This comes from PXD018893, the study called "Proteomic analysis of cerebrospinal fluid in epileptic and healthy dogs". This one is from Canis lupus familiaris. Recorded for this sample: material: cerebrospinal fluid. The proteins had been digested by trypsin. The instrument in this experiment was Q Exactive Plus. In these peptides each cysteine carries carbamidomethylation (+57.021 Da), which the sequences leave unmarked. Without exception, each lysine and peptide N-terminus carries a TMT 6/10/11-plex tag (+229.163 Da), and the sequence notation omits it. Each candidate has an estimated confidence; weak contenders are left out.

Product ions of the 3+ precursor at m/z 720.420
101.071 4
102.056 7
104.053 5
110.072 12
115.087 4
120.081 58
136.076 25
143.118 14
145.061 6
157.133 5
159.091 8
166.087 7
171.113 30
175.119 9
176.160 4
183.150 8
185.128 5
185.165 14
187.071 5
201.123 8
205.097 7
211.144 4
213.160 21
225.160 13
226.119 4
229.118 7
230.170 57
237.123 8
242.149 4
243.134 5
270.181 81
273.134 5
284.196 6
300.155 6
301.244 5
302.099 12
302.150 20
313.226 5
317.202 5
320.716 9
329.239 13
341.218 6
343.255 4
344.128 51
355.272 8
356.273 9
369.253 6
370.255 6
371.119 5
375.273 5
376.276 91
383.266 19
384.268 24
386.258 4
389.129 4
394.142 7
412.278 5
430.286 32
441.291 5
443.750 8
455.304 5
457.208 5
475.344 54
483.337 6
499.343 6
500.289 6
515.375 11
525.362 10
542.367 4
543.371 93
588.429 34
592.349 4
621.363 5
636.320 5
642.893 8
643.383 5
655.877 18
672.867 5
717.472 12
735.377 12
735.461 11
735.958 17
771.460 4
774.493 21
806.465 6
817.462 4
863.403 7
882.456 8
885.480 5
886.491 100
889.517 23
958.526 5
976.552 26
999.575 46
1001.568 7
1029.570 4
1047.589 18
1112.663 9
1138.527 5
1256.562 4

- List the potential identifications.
  VTIPMDLIASN(deam)GELVK, 0.99

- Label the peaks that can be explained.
  imm E 102.056, imm M 104.053, internal IA-CO 157.133, internal IP-CO 183.150, internal IA 185.128, internal LV-CO 185.165, internal GE 187.071, internal DL-CO 201.123, internal IP 211.144, internal LV 213.160, internal DL 229.118, cleaved tag 230.170, internal EL 243.134, internal GEL 300.155, a1 301.244, internal N(deam)GE 302.099, b1 329.239, internal PMD 344.128, y1 376.276, internal SN(deam)GE 389.129, b2-H2O 412.278, b2 430.286, internal IPMD 457.208, y2 475.344, a3 515.375, b3-H2O 525.362, b3 543.371, y3 588.429, y4 717.472, b5 771.460, y5 774.493, b6 886.491, y6 889.517, y7 976.552, b7 999.575, y8-H2O 1029.570, y8 1047.589, b8 1112.663

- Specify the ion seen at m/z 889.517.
  m/z 889.517: y6, the last 6 residues (NGELVK), charge 1+.